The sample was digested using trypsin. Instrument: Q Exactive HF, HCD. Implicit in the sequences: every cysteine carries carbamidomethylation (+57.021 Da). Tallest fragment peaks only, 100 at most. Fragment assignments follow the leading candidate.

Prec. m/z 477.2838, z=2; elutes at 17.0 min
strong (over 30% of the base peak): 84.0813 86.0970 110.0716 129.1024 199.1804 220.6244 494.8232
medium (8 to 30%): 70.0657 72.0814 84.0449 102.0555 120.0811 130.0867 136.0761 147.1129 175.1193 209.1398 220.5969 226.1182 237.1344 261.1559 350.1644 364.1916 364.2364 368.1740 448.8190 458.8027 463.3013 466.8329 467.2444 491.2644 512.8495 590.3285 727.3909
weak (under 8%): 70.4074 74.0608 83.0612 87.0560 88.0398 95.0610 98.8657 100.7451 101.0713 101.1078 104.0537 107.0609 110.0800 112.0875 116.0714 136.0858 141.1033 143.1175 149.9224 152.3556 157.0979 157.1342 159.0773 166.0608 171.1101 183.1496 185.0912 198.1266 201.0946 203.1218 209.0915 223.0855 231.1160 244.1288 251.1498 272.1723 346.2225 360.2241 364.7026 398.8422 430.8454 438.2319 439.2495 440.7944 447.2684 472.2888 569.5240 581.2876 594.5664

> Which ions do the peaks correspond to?
147.1129 → y1+ +K
261.1559 → y2+ +N
360.2241 → y3+ +V
491.2644 → y4+ +M
590.3285 → y5+ +V
727.3909 → y6+ +H
364.2364 → b3+ +LIH
463.3013 → b4+ +V
129.1024 → y1-H2O+
130.0867 → y1-NH3+
244.1288 → y2-NH3+
346.2225 → b3-H2O+
199.1804 → a2+
368.1740 → internal HVM
467.2444 → internal HVMV
72.0814 → imm(V)
84.0813 → imm(K-NH3)
86.0970 → imm(L/I)
87.0560 → imm(N)
101.1078 → imm(K)
104.0537 → imm(M)
110.0716 → imm(H)

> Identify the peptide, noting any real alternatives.
LIHVMVNK, confident

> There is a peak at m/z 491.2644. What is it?
The m/z 491.2644 peak is y4+, meaning the last 4 residues (MVNK), charge 1+.